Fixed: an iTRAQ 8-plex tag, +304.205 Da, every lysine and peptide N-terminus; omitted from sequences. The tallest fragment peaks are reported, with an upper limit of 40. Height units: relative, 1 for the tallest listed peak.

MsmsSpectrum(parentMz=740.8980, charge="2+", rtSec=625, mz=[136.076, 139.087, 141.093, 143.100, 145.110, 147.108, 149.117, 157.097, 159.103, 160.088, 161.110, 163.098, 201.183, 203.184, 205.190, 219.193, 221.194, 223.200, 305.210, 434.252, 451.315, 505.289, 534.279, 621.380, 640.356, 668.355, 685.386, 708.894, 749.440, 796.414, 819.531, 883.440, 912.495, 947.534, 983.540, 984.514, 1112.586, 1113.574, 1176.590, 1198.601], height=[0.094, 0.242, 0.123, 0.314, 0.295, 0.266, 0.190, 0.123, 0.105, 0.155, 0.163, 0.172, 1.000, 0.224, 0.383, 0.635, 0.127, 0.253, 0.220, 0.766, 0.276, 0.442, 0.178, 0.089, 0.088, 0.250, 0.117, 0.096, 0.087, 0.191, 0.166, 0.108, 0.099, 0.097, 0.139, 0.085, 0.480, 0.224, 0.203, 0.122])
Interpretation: EAYQSM[Oxidation]K, 99%
Modified residues: oxidation on M6; Precursor mass error: -2.6 ppm; Bonds covered: 6 of 6
Annotation: 136.076 is Imm-Y, 305.210 is intact tag, 434.252 is b1, 451.315 is y1, 505.289 is b2, 621.380 is y3-CH4SO, 640.356 is a3, 668.355 is b3, 685.386 is y3, 708.894 is parent-CH4SO^2, 749.440 is y4-CH4SO, 796.414 is b4, 883.440 is b5, 983.540 is y6-CH4SO

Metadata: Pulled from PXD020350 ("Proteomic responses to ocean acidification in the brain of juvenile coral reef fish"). Sample: Acanthochromis polyacanthus. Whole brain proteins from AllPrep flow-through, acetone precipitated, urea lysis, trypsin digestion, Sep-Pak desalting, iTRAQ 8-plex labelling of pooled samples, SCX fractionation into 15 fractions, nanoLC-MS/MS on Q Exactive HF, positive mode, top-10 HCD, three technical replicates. Experimental condition: material: whole brain; time: juvenile, 5 weeks old; extract: protein, tryptic peptides, SCX fractionated; mixed channels: control and elevated CO2 (short-term, long-term, inter-generational) for sensitive and tolerant parental phenotypes. The digesting enzyme was trypsin. The data come from Q Exactive HF.